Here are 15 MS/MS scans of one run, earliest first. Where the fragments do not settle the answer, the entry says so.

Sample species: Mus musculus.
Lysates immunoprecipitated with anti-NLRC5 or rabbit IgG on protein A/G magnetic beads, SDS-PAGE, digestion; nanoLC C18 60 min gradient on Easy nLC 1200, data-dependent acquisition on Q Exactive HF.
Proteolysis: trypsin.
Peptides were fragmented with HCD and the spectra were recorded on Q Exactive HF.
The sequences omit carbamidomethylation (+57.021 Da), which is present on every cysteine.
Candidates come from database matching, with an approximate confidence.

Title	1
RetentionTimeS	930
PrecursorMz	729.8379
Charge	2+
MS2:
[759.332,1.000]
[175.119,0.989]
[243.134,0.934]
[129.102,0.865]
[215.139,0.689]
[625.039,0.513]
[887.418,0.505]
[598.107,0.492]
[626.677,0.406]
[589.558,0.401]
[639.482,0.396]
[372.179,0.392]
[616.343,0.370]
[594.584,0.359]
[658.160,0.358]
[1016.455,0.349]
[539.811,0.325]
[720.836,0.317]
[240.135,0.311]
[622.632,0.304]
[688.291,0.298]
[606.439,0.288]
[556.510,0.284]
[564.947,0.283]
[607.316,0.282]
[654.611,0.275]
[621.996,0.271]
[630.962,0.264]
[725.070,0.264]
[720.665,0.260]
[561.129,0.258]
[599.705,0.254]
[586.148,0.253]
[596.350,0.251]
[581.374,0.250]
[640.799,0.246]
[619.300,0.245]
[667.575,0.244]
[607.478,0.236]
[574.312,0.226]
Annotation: 175.119 y1 +R | 688.291 y6 | 759.332 y7 +A | 887.418 y8 +K | 1016.455 y9 +E | 243.134 b2 +LE | 372.179 b3 +E | 215.139 a2 | 720.836 p-H2O++
Leading candidate: LEEAEKAAD[Dehydrated]ESER - 0.50 or LEEAEKAADES[Dehydrated]ER - 0.20 or LEEAEKAADESE[Dehydrated]R - 0.10 or LEEAEKAADE[Dehydrated]SER - 0.10

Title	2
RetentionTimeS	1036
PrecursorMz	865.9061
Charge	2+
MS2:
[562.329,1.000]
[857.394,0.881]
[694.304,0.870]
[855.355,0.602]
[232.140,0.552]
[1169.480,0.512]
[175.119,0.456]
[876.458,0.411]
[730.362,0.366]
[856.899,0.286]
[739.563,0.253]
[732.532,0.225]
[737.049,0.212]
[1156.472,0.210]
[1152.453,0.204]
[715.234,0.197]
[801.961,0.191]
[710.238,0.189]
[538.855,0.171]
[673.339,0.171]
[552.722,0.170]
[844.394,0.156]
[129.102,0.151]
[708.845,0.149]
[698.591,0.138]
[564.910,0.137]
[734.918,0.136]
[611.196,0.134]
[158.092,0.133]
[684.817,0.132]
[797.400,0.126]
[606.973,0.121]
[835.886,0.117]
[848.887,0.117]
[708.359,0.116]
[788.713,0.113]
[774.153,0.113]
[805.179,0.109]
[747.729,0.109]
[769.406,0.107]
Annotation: none made
Leading candidate: no peptide assigned

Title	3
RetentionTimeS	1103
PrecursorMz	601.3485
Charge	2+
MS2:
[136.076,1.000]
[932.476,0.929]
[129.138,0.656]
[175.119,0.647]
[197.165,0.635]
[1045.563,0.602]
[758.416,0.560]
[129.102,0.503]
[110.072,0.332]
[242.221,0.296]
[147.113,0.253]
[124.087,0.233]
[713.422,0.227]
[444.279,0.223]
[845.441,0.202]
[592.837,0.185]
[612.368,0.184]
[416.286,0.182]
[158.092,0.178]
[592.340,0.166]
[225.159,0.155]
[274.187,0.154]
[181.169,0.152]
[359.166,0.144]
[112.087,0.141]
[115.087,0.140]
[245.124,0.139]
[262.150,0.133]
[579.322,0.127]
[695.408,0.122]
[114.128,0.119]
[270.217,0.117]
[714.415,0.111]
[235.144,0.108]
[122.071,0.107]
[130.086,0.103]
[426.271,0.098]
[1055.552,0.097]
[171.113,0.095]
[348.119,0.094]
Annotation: 175.119 y1 +R | 612.368 b5 | 713.422 b6 +T | 158.092 y1-NH3 | 359.166 y3-NH3 | 695.408 b6-H2O | 592.340 p-H2O++ | 592.837 p-NH3++ | 112.087 immonium R-NH3
Leading candidate: KVEK[Formyl]VTISNR - 0.40 or AVSFHRFPLK - 0.05

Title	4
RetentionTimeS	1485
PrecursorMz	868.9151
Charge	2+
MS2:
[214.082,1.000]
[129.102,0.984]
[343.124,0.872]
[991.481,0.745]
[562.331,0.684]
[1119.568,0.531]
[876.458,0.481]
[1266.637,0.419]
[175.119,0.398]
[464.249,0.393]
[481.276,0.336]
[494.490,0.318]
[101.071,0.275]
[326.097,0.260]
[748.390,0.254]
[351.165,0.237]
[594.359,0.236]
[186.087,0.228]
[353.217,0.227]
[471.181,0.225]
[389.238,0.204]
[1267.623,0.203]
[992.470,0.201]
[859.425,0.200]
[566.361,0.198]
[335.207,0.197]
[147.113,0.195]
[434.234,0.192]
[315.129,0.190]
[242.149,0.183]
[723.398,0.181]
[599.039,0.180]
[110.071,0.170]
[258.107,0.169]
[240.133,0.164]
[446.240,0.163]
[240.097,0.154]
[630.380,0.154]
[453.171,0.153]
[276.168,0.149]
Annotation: 175.119 y1 +R | 276.168 y2 +T | 434.234 y4 +AS | 562.331 y5 +K | 748.390 y7 +AD | 876.458 y8 +Q | 991.481 y9 +D | 1119.568 y10 +K | 1266.637 y11 +F | 214.082 b2 +[Formyl]-NA | 343.124 b3 +E | 471.181 b4 +Q | 859.425 y8-NH3 | 326.097 b3-NH3 | 453.171 b4-H2O | 186.087 a2 | 315.129 a3 | 240.097 EQ-H2O internal | 258.107 EQ internal | 101.071 immonium Q
Leading candidate: [Formyl]-NAEQFKDQADKASTR - 0.85
Intensity explained: 60%

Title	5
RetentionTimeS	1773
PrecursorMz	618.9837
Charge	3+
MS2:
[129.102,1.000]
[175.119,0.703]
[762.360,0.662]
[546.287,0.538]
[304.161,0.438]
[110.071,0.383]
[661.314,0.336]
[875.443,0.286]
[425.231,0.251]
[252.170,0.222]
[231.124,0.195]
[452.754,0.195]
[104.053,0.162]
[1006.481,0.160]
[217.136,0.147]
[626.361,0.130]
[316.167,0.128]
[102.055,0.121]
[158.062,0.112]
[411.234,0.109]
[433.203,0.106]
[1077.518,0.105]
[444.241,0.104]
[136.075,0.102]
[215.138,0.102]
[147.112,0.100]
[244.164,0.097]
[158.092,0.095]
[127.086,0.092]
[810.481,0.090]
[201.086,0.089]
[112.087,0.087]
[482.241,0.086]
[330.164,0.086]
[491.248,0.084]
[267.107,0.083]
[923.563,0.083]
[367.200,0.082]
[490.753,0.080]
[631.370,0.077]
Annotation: 175.119 y1 +R | 304.161 y2 +E | 433.203 y3 +E | 546.287 y4 +L | 661.314 y5 +D | 762.360 y6 +T | 875.443 y7 +I | 1006.481 y8 +M | 1077.518 y9 +A | 425.231 b7++ | 490.753 b8++ +M | 158.092 y1-NH3 | 252.170 b2-H2O | 367.200 b3-NH3 | 631.370 b5-H2O | 482.241 b8-NH3++ | 201.086 EA internal | 215.138 IT internal | 267.107 HE internal | 316.167 AMI internal | 330.164 ITD internal | 102.055 immonium E | 104.053 immonium M | 110.071 immonium H | 112.087 immonium R-NH3
Leading candidate: [Formyl]-LKNKHEAMITDLEER - 0.90
Intensity explained: 67%

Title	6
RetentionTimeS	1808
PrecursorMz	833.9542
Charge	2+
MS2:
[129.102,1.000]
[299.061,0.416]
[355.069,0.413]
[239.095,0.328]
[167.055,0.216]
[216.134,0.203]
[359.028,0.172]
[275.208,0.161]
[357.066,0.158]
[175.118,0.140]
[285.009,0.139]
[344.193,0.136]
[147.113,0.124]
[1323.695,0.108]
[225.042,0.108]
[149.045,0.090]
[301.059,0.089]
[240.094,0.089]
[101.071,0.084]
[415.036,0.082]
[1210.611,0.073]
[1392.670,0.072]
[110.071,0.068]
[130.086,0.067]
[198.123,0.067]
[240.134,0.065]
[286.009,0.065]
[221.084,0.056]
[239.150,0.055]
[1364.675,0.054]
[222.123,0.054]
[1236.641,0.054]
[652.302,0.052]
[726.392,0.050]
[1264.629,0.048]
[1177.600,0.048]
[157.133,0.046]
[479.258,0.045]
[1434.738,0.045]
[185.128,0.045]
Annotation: 147.113 y1 +K | 275.208 y2 +K | 1210.611 y10 | 1323.695 y11 +L | 726.392 y12++ +Q | 216.134 b2 +SK | 344.193 b3 +Q | 1264.629 b11 | 129.102 y1-H2O | 130.086 y1-NH3 | 1434.738 y12-NH3 | 198.123 b2-H2O | 1236.641 a11 | 101.071 immonium Q
Leading candidate: SKQLEDELVSLQKK plus a sodium ion in place of a proton (+21.982 Da), site not determined - 0.40

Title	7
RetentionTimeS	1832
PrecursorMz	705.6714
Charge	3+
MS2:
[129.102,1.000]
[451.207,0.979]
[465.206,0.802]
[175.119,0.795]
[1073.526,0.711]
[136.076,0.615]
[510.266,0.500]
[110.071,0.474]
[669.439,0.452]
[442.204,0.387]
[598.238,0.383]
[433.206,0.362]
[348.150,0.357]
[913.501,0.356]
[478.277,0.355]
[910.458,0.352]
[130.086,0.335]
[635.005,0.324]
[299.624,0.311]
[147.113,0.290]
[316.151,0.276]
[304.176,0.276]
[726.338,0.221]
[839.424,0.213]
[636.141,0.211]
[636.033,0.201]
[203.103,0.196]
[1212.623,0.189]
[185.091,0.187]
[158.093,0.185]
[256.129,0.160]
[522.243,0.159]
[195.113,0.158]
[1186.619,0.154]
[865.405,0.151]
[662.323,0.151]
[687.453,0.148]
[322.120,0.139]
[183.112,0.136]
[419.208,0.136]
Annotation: 175.119 y1 +R | 510.266 y4 +TAY | 726.338 y6 +TD | 839.424 y7 +I | 910.458 y8 +A | 1073.526 y9 +Y | 1186.619 y10 +I | 451.207 b3 +[Formyl]-RHE | 598.238 b4 +M[Oxidation] | 299.624 b4++ | 348.150 b5++ +P | 465.206 b7++ +PH | 158.093 y1-NH3 | 865.405 b7-CH4SO | 195.113 PP internal | 110.071 immonium H | 136.076 immonium Y
Leading candidate: [Formyl]-RHEM[Oxidation]PPHIYAITDTAYR - 0.85
Intensity explained: 53%

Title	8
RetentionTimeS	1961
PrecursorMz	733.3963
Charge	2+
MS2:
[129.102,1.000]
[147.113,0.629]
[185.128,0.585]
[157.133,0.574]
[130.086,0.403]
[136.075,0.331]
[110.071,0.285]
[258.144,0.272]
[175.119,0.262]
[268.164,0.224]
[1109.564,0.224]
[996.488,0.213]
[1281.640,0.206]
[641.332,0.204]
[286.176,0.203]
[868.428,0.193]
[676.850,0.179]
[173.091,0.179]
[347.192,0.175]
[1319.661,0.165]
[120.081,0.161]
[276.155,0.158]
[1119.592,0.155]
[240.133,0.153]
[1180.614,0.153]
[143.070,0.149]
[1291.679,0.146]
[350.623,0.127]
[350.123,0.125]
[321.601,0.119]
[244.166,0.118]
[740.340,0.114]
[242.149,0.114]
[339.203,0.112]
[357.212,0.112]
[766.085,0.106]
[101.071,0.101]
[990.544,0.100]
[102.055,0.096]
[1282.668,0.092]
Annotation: 147.113 y1 +K | 276.155 y2 +E | 347.192 y3 +A | 740.340 y6 +LE[Cation:Na]E | 868.428 y7 +K | 996.488 y8 +Q | 1109.564 y9 +L | 1180.614 y10 +A | 1281.640 y11 +T | 641.332 y11++ | 676.850 y12++ +A | 185.128 b2 +LA | 286.176 b3 +T | 357.212 b4 +A | 990.544 b9 | 1119.592 b10 +E | 1319.661 b12 +AE | 129.102 y1-H2O | 130.086 y1-NH3 | 258.144 y2-H2O | 268.164 b3-H2O | 339.203 b4-H2O | 157.133 a2 | 1291.679 a12 | 173.091 AT internal | 242.149 LQ internal | 101.071 immonium Q | 102.055 immonium E
Leading candidate: LATALQKLEEAEK with a sodium ion in place of a proton (+21.982 Da); the site is not settled - 0.90

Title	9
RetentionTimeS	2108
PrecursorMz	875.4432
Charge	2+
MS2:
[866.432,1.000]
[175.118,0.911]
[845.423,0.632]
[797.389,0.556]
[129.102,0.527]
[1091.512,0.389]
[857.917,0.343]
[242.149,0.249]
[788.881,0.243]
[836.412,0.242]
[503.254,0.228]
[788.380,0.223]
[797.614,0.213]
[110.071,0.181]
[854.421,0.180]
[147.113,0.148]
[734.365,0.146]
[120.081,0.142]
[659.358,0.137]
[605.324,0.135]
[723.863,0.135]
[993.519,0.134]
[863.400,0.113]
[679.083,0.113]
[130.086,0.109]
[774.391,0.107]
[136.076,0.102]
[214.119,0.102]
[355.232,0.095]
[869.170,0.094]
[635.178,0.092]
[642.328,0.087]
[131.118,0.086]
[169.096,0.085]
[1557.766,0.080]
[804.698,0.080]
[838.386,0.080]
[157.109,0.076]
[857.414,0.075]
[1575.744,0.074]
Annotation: 175.118 y1 +R | 503.254 y4 +AQE | 659.358 y5 +R | 774.391 y6 +D | 242.149 b2 +IQ | 355.232 b3 +L | 605.324 b5 +VE[Cation:Na] | 734.365 b6 +E | 863.400 b7 +E | 1091.512 b9 +LD | 723.863 b12++ +RAQ | 1575.744 b13 +E | 788.380 b13++ | 157.109 y1-H2O | 642.328 y5-NH3 | 1557.766 b13-H2O | 866.432 p-H2O++ | 788.881 b13++ isotope
Leading candidate: IQLVEEELDRAQER with a sodium ion in place of a proton (+21.982 Da) (unlocalised) - 0.90

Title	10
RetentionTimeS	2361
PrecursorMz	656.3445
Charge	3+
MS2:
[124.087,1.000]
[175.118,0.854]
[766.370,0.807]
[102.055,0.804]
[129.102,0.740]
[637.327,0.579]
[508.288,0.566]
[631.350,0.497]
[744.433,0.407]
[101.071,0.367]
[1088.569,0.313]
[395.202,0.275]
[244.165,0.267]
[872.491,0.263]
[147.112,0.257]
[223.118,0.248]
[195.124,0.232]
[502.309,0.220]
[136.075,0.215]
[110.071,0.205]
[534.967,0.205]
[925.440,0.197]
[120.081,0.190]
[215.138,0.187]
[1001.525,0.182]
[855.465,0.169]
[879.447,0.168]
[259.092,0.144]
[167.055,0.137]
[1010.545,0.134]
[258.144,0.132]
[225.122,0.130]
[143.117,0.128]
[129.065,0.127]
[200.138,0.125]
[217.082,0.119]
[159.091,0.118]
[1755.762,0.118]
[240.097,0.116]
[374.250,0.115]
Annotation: none made
Leading candidate: no confident match

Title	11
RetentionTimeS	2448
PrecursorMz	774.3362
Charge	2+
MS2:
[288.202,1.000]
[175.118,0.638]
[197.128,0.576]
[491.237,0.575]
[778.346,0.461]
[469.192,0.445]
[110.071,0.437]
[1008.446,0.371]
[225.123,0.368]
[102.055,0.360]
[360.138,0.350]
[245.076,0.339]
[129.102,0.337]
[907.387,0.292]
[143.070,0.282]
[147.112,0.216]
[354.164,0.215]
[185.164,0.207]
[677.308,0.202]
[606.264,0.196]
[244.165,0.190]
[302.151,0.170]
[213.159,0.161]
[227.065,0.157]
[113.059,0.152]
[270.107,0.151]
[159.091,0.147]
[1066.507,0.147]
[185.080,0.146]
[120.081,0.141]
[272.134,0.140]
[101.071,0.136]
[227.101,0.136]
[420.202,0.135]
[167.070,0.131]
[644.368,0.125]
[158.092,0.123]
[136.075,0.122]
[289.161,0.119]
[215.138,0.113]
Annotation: 175.118 y1 +R | 289.161 y2 +N | 420.202 y3 +M | 491.237 y4 +A | 606.264 y5 +D | 677.308 y6 +A | 778.346 y7 +T | 907.387 y8 +E | 1008.446 y9 +T | 469.192 b4 | 158.092 y1-NH3 | 272.134 y2-NH3 | 225.123 b2-H2O | 354.164 b3-H2O | 102.055 a1 | 215.138 a2 | 227.065 ED[Dehydrated] internal | 270.107 D[Dehydrated]AT internal
Leading candidate: ELED[Dehydrated]ATETADAMNR - 0.65 or E[Dehydrated]LEDATETADAMNR - 0.15 or ELE[Dehydrated]DATETADAMNR - 0.10

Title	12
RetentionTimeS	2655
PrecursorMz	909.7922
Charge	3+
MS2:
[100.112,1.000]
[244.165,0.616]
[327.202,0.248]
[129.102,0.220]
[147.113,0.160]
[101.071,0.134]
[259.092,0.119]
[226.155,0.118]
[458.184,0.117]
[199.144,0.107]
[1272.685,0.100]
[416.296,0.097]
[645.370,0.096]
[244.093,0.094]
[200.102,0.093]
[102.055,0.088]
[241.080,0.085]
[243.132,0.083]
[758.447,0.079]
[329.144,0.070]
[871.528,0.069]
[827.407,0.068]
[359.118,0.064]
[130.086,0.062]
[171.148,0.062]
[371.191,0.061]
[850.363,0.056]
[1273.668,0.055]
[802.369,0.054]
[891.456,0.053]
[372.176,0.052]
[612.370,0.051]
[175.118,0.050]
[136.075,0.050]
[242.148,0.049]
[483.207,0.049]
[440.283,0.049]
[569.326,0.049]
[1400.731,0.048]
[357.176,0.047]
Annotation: none made
Leading candidate: unknown

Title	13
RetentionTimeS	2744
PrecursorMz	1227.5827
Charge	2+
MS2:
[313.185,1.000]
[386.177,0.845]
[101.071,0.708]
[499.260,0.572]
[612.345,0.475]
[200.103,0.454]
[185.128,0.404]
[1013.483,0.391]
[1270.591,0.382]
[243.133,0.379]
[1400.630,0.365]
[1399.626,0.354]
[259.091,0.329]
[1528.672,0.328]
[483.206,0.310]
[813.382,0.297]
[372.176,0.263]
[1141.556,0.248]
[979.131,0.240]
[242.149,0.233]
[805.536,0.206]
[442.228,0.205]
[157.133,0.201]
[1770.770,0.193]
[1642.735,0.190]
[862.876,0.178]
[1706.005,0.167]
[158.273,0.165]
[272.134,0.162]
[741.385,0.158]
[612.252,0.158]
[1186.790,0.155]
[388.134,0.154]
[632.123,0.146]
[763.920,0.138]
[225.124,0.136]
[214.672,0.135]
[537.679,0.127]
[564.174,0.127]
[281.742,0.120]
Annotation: 272.134 y2 +D[Dehydrated]R | 386.177 y3 +N | 499.260 y4 +I | 612.345 y5 +L | 741.385 y6 +E | 1013.483 y9 +GNT | 1141.556 y10 +Q | 1270.591 y11 +E | 1399.626 y12 +E | 1528.672 y13 +E | 185.128 b2 +IA | 313.185 b3 +Q | 157.133 a2 | 200.103 AQ internal | 225.124 LE-H2O internal | 242.149 QL internal | 243.133 LE internal | 259.091 EE internal | 372.176 LEE internal | 388.134 EEE internal | 442.228 AQLE internal | 101.071 immonium Q | 1400.630 y12 isotope
Leading candidate: IAQLEEELEEEQGNTELIND[Dehydrated]R - 0.85
Intensity explained: 74%

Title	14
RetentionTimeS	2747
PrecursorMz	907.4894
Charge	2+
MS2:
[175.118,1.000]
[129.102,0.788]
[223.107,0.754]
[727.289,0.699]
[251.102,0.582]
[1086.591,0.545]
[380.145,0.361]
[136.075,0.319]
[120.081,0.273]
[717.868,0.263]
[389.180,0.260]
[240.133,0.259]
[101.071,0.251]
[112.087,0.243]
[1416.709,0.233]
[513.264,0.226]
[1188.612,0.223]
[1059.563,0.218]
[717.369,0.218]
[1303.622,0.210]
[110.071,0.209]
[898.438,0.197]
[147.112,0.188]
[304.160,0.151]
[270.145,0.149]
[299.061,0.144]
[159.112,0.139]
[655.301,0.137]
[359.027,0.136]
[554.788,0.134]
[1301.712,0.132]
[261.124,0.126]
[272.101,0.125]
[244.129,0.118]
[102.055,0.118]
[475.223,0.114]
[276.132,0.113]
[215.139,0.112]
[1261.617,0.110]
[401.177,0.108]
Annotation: 147.112 y1 +K | 1059.563 y9 | 1188.612 y10 +E | 1301.712 y11 +L | 1416.709 y12 +D | 270.145 b2 +[Formyl]-LQ | 513.264 b4 +KD | 129.102 y1-H2O | 101.071 immonium Q | 102.055 immonium E | 112.087 immonium R-NH3
Leading candidate: [Formyl]-LQKDLEGLSQRLEEK - 0.35

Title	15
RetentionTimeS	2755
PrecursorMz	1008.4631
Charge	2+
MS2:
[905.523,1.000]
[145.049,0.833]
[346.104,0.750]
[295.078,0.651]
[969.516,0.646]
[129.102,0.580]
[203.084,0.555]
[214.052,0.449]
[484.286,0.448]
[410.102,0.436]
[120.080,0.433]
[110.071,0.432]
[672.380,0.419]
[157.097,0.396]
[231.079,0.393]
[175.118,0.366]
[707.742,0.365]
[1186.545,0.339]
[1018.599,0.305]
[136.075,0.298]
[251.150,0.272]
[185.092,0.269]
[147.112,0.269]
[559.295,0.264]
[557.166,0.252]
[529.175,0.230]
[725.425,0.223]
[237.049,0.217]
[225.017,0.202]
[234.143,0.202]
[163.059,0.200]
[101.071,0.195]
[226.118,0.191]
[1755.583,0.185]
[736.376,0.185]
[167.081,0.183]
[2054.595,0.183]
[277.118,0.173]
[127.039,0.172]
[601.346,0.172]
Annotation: 147.112 y1 +K | 234.143 y2 +S | 484.286 y4 +HI | 725.425 y6 +LQ | 969.516 y8 +PM[Oxidation] | 295.078 b2 +M[Dioxidation]M | 410.102 b3 +D | 557.166 b4 +F | 129.102 y1-H2O | 1018.599 y9-CH4SO | 529.175 a4 | 736.376 PM[Oxidation]LQHI internal | 101.071 immonium Q | 110.071 immonium H | 120.080 immonium F
Leading candidate: M[Dioxidation]MDFETFLPM[Oxidation]LQHISK - 0.55 or MM[Dioxidation]DFETFLPM[Oxidation]LQHISK - 0.35